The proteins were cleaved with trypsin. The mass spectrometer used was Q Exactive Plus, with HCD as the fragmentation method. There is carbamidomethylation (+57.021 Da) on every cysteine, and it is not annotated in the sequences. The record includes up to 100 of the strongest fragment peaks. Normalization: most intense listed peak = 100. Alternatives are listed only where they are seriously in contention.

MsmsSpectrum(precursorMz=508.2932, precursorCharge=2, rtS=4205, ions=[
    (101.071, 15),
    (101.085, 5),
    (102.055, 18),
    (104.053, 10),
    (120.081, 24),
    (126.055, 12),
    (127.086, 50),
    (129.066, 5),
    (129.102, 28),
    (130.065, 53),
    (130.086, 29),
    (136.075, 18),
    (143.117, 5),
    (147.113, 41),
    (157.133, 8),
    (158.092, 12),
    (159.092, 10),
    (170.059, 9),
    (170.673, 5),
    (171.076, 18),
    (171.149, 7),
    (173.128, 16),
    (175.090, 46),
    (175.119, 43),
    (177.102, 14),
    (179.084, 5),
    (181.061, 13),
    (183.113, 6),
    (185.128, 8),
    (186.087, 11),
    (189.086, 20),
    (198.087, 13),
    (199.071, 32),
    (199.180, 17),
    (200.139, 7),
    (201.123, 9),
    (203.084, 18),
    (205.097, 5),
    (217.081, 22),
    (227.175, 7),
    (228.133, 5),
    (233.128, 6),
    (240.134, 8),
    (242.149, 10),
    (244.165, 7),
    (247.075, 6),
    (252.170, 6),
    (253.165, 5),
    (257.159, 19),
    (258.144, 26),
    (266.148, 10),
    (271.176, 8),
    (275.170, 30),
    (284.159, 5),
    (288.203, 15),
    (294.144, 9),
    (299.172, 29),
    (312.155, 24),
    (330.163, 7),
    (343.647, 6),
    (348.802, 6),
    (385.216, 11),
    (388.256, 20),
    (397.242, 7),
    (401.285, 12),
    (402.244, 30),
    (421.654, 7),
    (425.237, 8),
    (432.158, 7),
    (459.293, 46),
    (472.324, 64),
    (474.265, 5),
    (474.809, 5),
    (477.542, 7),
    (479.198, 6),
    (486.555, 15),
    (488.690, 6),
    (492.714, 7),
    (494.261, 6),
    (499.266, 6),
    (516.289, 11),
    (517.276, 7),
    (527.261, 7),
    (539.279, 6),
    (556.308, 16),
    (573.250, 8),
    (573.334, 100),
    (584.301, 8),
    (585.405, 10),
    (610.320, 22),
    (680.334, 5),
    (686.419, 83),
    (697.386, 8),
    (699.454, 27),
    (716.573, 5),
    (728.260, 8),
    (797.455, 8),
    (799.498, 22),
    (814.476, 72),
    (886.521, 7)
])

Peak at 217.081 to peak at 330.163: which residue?
A difference of 113.082 is observed; it matches leucine or isoleucine (L/I), residue mass 113.084.

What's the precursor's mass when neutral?
1014.572 Da, found by subtracting 1.00728 from the m/z and multiplying the difference by 2.

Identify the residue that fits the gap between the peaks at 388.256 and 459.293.
Delta = 71.037; match: alanine (A) (residue mass 71.037).

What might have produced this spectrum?
1. ESLLNALQK (confidence 0.99)

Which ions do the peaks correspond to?
y1 +K (147.113), y2 +Q (275.170), y3 +L (388.256), y4 +A (459.293), y5 +N (573.334), y6 +L (686.419), y7 +L (799.498), y8 +S (886.521), b2 +ES (217.081), b3 +L (330.163), y1-H2O (129.102), y1-NH3 (130.086), y2-H2O (257.159), y2-NH3 (258.144), y5-NH3 (556.308), b2-H2O (199.071), b3-H2O (312.155), b4-H2O (425.237), b5-H2O (539.279), b6-H2O (610.320), a1 (102.055), a2 (189.086), int. LNA (299.172), immonium Q (101.071)
Probably mixed in: AMDNIAILR, 2+, precursor 508.78. Ions: y1 (175.119), b2 (203.084), y2 (288.203), y3 (401.285), y4 (472.324), y5 (585.405), y6 (699.454), y7 (814.476)